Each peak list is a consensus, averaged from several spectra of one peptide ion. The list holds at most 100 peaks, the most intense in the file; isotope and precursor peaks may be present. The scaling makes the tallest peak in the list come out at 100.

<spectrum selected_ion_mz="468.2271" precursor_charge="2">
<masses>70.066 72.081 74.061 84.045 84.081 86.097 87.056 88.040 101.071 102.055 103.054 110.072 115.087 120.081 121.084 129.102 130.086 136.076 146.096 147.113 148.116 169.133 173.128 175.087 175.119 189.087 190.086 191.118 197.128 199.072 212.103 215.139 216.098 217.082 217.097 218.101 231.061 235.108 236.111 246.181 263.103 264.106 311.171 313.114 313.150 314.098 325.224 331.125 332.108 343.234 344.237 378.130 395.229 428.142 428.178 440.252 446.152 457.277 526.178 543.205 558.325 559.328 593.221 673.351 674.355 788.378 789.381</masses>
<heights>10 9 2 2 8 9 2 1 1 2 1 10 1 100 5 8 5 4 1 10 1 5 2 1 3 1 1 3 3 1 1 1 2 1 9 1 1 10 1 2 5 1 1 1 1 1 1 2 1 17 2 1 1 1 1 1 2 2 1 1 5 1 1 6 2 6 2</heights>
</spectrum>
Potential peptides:
#1 FDDTNPVK (prob. 0.99)
Modifications: none; Formula: C41H62N10O15; Theoretical neutral mass: 934.4396 Da; Bond coverage: 7 of 7; Protein's organism: Escherichia coli; Order not fixed by the main ion series: none
Interpreted peaks: imm. P = 70.066, imm. V = 72.081, imm. T = 74.061, imm. K-NH3 = 84.081, imm. N = 87.056, imm. D = 88.040, imm. F = 120.081, imm. F isotope = 121.084, y1-H2O = 129.102, y1-NH3 = 130.086, y1 = 147.113, y1 isotope = 148.116, internal-PV-CO = 169.133, internal-DT-CO = 189.087, internal-PV = 197.128, internal-DT-H2O = 199.072, internal-NP = 212.103, internal-TN = 216.098, internal-DT = 217.082, internal-DD = 231.061, a2 = 235.108, a2 isotope = 236.111, y2 = 246.181, b2 = 263.103, b2 isotope = 264.106, internal-NPV = 311.171, internal-DTN-H2O = 313.114, internal-TNP = 313.150, internal-DDT-H2O = 314.098, y3-H2O = 325.224, internal-DTN = 331.125, internal-DDT = 332.108, y3 = 343.234, y3 isotope = 344.237, b3 = 378.130, internal-DTNP = 428.178, y4-NH3 = 440.252, internal-DDTN = 446.152, y4 = 457.277, y5 = 558.325, y5 isotope = 559.328, b5 = 593.221, y6 = 673.351, y6 isotope = 674.355, y7 = 788.378, y7 isotope = 789.381

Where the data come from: Sample organism: Escherichia coli. Fragmentation was carried out by HCD.